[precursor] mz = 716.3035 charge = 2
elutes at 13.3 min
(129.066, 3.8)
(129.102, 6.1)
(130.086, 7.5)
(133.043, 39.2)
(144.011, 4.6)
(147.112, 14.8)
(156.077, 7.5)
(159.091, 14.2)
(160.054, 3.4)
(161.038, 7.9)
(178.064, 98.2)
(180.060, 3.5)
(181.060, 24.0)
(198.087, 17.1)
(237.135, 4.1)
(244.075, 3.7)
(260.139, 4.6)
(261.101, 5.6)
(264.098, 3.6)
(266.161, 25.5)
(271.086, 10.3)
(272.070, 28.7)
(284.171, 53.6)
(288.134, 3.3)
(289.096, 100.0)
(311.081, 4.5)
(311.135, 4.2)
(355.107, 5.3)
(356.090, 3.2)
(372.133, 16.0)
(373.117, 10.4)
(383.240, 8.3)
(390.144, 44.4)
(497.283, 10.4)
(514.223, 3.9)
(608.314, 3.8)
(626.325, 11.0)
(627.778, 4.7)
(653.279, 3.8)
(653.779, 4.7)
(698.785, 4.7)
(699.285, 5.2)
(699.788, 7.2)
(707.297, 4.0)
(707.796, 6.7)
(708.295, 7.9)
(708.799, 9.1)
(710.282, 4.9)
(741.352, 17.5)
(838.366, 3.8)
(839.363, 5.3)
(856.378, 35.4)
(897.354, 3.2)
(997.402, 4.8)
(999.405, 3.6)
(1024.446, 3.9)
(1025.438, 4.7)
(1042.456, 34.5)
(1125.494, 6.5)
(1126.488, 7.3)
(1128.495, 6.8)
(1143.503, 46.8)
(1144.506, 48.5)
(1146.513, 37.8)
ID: C(cam)QTWDDENVHK
Match confidence: 0.99
Modified residues: carbamidomethylation on C1
Mass error: +2.8 ppm
Cleavages seen: 9 of 10
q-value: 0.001
Observed mass: 1430.592 Da
Termini: one end was not made by the enzyme
Residues the ladder does not order: C1-Q2
Assignments:
b2 289.096
y2 284.171
y9 isotope 1144.506
y9 1143.503
b3 390.144
a1 133.043
y7 856.378
y8 1042.456
b2-NH3 272.070
y2-H2O 266.161
y6 741.352
b3-H2O 372.133
y1 147.112
immonium W 159.091
y5 626.325
y4 497.283
b3-NH3 373.117
b2-H2O 271.086
prec-H2O 2+ 3rd isotope 708.799
y3 383.240
prec-H2O 2+ 2nd isotope 708.295
y1-NH3 130.086
y9-NH3 1126.488
prec-H2O 2+ isotope 707.796
y9-H2O 1125.494
y1-H2O 129.102
a2 261.101
y10-NH3 2+ 627.778
y8-NH3 1025.438
internal TW-CO 260.139
internal VH 237.135
prec-H2O 2+ 707.297
y8-H2O 1024.446
y5-H2O 608.314
y7-H2O 838.366
internal TW 288.134

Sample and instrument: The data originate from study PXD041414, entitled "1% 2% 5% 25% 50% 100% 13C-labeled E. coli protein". In terms of species, the sample is from Escherichia coli. Digestion enzyme: trypsin. The measurements used Orbitrap Fusion as the mass spectrometer and HCD for fragmentation.